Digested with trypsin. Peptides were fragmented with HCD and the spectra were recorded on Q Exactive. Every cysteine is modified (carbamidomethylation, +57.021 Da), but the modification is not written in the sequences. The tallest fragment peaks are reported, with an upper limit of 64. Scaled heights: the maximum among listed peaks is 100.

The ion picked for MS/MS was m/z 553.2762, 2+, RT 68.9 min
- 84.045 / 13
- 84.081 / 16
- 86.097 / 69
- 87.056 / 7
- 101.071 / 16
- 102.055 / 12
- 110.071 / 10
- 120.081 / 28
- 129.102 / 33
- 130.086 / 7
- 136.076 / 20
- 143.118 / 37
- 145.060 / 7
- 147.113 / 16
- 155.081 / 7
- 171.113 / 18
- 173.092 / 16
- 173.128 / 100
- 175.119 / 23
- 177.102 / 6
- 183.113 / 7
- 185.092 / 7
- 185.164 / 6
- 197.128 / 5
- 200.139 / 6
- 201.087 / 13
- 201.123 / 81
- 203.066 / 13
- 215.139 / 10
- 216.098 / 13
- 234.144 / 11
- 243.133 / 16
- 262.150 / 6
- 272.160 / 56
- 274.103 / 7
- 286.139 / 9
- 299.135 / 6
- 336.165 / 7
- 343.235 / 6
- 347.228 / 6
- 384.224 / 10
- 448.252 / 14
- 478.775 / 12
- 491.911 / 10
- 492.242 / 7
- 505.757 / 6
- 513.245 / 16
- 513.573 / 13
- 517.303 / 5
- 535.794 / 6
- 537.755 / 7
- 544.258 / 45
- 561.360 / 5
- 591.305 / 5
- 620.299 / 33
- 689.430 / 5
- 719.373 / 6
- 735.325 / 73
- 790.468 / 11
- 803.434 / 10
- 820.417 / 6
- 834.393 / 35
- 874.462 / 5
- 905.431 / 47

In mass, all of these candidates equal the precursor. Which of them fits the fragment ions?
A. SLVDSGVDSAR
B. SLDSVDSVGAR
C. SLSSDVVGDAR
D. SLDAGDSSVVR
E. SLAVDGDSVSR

Chosen: E (SLAVDGDSVSR). b and y ions that find a matching peak: 3 for A, 3 for B, 3 for C, 4 for D and 9 for E.

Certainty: secure
Labelled peaks: 86.097 imm L/I, 143.118 int. AV-CO, 171.113 int. AV, 173.128 a2, 175.119 y1, 183.113 b2-H2O, 201.123 b2, 203.066 int. DS, 262.150 y2, 272.160 b3, 286.139 int. AVD, 448.252 y4, 620.299 y6, 735.325 y7, 834.393 y8, 905.431 y9